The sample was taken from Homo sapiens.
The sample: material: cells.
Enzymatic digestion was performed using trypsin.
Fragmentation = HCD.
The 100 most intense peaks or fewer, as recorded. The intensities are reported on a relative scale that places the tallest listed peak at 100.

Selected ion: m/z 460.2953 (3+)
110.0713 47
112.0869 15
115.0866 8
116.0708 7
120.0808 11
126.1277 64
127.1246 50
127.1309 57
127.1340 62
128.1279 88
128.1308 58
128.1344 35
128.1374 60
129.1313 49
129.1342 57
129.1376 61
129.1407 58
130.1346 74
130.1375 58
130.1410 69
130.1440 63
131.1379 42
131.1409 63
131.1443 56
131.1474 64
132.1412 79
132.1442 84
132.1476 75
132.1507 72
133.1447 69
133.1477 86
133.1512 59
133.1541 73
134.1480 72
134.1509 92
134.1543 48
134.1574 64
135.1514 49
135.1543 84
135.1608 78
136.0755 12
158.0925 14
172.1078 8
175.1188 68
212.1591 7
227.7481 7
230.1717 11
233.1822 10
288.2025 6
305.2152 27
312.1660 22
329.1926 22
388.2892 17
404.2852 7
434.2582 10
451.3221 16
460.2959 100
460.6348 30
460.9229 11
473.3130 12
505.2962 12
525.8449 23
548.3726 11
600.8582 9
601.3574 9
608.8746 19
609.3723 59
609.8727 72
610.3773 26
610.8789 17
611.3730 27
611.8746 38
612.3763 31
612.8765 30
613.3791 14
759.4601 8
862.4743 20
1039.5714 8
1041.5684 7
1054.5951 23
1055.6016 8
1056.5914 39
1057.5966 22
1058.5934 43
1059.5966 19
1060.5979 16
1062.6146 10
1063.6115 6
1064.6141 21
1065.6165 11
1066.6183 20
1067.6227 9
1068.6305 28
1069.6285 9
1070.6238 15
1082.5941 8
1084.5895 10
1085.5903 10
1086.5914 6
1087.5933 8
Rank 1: (+304.21)-EALK(+304.21)PGR [90%]
Molecular formula: C49[13C]14H109N13[15N]4O16
Theoretical neutral mass: 1377.8589 Da
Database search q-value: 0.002
From protein: Ubiquitin carboxyl-terminal hydrolase 36 (USP36, Q9P275)
Residues: 9-15
Organism: Homo sapiens
Marked peaks: 112.0869 Imm-R-NH3, 126.1277 reporter ion, 127.1246 reporter ion, 127.1309 reporter ion, 127.1340 reporter ion, 128.1279 reporter ion, 128.1308 reporter ion, 128.1344 reporter ion, 128.1374 reporter ion, 129.1313 reporter ion, 129.1342 reporter ion, 129.1376 reporter ion, 129.1407 reporter ion, 130.1346 reporter ion, 130.1375 reporter ion, 130.1410 reporter ion, 130.1440 reporter ion, 131.1379 reporter ion, 131.1409 reporter ion, 131.1443 reporter ion, 131.1474 reporter ion, 132.1412 reporter ion, 132.1442 reporter ion, 132.1476 reporter ion, 132.1507 reporter ion, 133.1447 reporter ion, 133.1477 reporter ion, 133.1512 reporter ion, 133.1541 reporter ion, 134.1480 reporter ion, 134.1509 reporter ion, 134.1543 reporter ion, 134.1574 reporter ion, 135.1514 reporter ion, 135.1543 reporter ion, 135.1608 reporter ion, 158.0925 y1-NH3, 175.1188 y1, 305.2152 cleaved tag, 312.1660 y3-NH3, 329.1926 y3, 434.2582 b1, 460.2959 precursor+++, 460.6348 precursor+++ isotope, 473.3130 y6++, 505.2962 b2, 525.8449 b4++